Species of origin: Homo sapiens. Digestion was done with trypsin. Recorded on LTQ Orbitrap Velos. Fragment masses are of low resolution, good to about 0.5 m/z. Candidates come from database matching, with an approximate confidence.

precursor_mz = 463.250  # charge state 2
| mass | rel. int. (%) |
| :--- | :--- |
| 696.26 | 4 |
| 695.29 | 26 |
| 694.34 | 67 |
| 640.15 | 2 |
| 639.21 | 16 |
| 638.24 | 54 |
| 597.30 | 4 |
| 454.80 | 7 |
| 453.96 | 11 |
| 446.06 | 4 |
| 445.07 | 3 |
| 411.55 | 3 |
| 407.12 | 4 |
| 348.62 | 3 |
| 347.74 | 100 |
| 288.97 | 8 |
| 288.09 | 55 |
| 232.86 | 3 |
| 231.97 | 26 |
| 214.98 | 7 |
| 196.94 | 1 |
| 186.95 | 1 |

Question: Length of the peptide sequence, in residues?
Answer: It has 8 residues.

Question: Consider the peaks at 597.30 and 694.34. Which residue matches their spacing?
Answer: They sit 97.04 apart, and that matches proline (P) (residue mass 97.05).

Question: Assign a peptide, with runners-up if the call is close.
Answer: CKPPPDIR
Estimated probability: 0.99
Alternative assignments: none close

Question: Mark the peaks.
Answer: y2+ 288.09 | y5+ 597.30 | y6+ 694.34 | y6++ 347.74 | b2+ 231.97 | b6+ 638.24 | b2-NH3+ 214.98 | prec-H2O++ 453.96 | b6+ 13C 639.21 | y6+ 13C 695.29